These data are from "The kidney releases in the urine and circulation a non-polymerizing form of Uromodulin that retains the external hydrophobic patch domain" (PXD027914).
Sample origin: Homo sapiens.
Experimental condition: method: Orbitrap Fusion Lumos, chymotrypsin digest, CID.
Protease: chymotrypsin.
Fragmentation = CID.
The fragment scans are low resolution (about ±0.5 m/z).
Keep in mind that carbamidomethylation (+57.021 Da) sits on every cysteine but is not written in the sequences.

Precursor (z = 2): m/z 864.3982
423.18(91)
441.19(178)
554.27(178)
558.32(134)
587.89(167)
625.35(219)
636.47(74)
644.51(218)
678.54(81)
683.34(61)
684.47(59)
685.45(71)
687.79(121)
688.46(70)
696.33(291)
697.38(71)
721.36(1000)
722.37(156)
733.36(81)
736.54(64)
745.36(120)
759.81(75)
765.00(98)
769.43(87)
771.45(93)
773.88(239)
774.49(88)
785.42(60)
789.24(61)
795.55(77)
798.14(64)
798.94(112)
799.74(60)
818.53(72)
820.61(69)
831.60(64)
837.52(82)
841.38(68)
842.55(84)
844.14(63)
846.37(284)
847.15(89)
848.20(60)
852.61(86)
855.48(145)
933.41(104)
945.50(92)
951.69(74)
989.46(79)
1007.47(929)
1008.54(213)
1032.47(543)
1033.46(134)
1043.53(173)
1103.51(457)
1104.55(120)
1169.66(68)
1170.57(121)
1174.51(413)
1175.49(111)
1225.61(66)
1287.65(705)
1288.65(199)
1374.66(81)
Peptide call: N(deam)ASGRAYPDVAALSDGY
Probability: 98%
Competing matches: n/a
PTMs: deamidation on N1 | Calculated mass: 1726.7798 Da | Mass error: +1.2 ppm | Intensity explained: 73% | Bonds covered: 12 of 16 | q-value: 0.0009 | Species: Homo sapiens | Measured neutral mass: 1726.782 Da | Residues whose order the peaks leave open: N1-A2, S3-A6
What each peak is: b7 721.36, y10 1007.47, b13 1287.65, b10 1032.47, b11 1103.51, b12 1174.51, y7 696.33, b16++ 773.88, y6 625.35, b13++ 644.51, y10 isotope 1008.54, b13 isotope 1288.65, y5 554.27, y4 441.19, b12++ 587.89, b7 isotope 722.37, p-H2O++ 855.48, b10 isotope 1033.46, b6 558.32, y11 1170.57, b11 isotope 1104.55, b15++ 745.36, b12 isotope 1175.49, b9 933.41, y15++ 771.45, y4-H2O 423.18, b14 1374.66, y10-H2O 989.46, y8 795.55, b8 818.53, y7 isotope 697.38